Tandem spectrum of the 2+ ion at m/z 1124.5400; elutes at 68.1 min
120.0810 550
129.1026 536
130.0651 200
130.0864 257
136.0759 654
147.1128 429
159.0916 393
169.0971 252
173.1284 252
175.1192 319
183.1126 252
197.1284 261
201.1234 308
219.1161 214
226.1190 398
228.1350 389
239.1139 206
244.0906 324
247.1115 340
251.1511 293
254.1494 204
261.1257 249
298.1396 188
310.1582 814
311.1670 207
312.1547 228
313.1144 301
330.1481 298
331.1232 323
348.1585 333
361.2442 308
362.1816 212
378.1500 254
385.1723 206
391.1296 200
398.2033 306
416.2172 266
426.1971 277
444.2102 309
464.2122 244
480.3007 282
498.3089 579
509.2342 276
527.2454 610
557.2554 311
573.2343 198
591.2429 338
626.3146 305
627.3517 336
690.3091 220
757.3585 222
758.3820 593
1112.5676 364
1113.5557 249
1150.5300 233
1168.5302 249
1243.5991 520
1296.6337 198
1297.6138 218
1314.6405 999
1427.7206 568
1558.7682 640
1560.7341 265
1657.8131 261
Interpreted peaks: 147.1128 [y1 +K], 361.2442 [y3 +TI], 498.3089 [y4 +H], 627.3517 [y5 +E], 758.3820 [y6 +M], 1112.5676 [y7 +K[+226.0776]], 1243.5991 [y8 +M], 1314.6405 [y9 +A], 1427.7206 [y10 +I], 1558.7682 [y11 +M], 1657.8131 [y12 +V], 244.0906 [b3 +AGD], 331.1232 [b4 +S], 444.2102 [b5 +L], 591.2429 [b6 +M[+15.9949]], 690.3091 [b7 +V], 129.1026 [y1-18], 130.0864 [y1-17], 480.3007 [y4-18], 1296.6337 [y9-18], 1297.6138 [y9-17], 313.1144 [b4-18], 426.1971 [b5-18], 527.2454 [b6-64], 573.2343 [b6-18], 626.3146 [b7-64], 757.3585 [b8-64], 416.2172 [a5], 173.1284 [internal SL-28], 183.1126 [internal SL-18], 201.1234 [internal SL], 219.1161 [internal M[+15.9949]V-28], 239.1139 [internal HT], 247.1115 [internal M[+15.9949]V], 261.1257 [internal LM[+15.9949]], 330.1481 [internal SLM[+15.9949]-18], 348.1585 [internal SLM[+15.9949]], 378.1500 [internal M[+15.9949]VM], 557.2554 [internal AMK[+226.0776]]
Best match: AGDSLM[+15.9949]VMIAMK[+226.0776]MEHTIK
Estimated confidence: probable, 90%
Formula: C95H162N24O28S5
Precursor mass error: +2.7 ppm
Explained intensity: 64%
Protein: Methylcrotonoyl-CoA carboxylase subunit alpha, mitochondrial (MCCC1, Q96RQ3)
Residues: 670-687

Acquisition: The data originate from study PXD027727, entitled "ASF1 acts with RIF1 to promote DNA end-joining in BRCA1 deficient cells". Sample: Homo sapiens. Sample details: strain: HEK293T; material: cells; genotype: overexpression of SFB-tagged ASF1A; treatment: bait: SFB-ASF1A; extract: tandem affinity purification. Digested with trypsin. The fragmentation method was HCD, and the measurements were made on Q Exactive HF.